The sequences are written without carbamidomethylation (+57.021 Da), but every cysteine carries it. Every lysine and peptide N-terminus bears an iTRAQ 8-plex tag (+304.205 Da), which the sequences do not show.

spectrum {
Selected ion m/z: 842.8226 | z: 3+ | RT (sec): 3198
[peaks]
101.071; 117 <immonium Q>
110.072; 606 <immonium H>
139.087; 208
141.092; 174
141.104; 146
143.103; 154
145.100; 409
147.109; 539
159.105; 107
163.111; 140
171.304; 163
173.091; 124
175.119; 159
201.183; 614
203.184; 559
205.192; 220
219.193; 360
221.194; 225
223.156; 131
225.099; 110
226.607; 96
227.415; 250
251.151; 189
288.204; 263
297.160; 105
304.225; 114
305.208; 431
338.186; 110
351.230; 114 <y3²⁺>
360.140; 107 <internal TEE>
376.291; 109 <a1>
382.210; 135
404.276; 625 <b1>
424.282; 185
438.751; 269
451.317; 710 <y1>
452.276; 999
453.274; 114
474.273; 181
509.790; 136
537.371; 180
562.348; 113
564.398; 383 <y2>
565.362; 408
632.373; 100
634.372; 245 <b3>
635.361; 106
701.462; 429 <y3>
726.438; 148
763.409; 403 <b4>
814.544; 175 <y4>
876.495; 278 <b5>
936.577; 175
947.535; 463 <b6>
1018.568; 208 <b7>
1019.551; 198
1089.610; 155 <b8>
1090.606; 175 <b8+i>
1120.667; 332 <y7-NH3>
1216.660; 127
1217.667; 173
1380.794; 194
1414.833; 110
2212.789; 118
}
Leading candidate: VTEELAAATAQVSHLHLK
Certainty: 99%
Formula: C98[13C]14H188N30[15N]2O33; Precursor mass error: +1.3 ppm; Share of listed intensity explained: 35%; Cleavages seen: 11 of 17; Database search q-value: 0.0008; Measured neutral mass: 2525.446 Da

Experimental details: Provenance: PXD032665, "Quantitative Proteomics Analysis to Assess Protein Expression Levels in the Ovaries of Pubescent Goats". Sample from Capra hircus. Recorded for this sample: strain: Anhui white goat; material: ovary; itraq mix: prepubertal and pubertal ovaries. Protein cleavage by trypsin. Acquisition instrument: Q Exactive HF.